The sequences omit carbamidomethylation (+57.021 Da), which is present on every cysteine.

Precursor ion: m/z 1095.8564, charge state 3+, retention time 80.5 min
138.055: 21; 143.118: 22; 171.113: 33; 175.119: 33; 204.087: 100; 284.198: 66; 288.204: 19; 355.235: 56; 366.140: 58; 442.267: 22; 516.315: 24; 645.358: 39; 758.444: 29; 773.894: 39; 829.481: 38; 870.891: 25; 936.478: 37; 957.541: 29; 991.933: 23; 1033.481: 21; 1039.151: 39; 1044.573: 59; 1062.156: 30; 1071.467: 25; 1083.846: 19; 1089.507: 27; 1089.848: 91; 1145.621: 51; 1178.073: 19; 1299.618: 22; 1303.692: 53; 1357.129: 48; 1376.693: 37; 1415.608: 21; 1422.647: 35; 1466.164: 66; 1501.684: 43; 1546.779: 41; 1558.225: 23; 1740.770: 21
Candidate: AVLASMDNENMHTPDIGGQ[+0.9840]GTTSQAIQ[+0.9840]DIIR
Chance of being right: 90%
Other contenders: none found
Modifications: deamidation on Q19 and deamidation on Q27; Chemical formula: C135H221N39O52S2; Theoretical neutral mass: 3284.5289 Da; Share of listed intensity explained: 73%; Source protein: Isocitrate dehydrogenase [NAD] subunit gamma 1, mitochondrial (Idh3g, P70404); Taxon: Mus musculus; Order not shown by the fragments: A1-V2, N8-E9, N10-T13, P14-I16, G17-Q19, G20-T21, D28-I29
Fragment matches: {"y1": 175.119, "y2": 288.204, "y4": 516.315, "y5": 645.358, "y6": 758.444, "y7": 829.481, "y8": 957.541, "y9": 1044.573, "y10": 1145.621, "y12": 1303.692, "y15": 1546.779, "y15^2": 773.894, "y18^2": 936.478, "y22^2": 1178.073, "y24^2": 1299.618, "y25^2": 1357.129, "y26^2": 1422.647, "y27^2": 1466.164, "y28^2": 1501.684, "y29^2": 1558.225, "y29^3": 1039.151, "b2": 171.113, "b3": 284.198, "b4": 355.235, "b5": 442.267, "b19^2": 991.933, "a2": 143.118, "parent-H2O^3": 1089.848}

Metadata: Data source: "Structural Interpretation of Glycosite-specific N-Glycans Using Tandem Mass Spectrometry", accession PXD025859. Conditions of this sample: organism: Mus musculus; material: brain; treatment: sialidase. Proteolysis: trypsin. Which instrument and fragmentation? Orbitrap Fusion Lumos and HCD.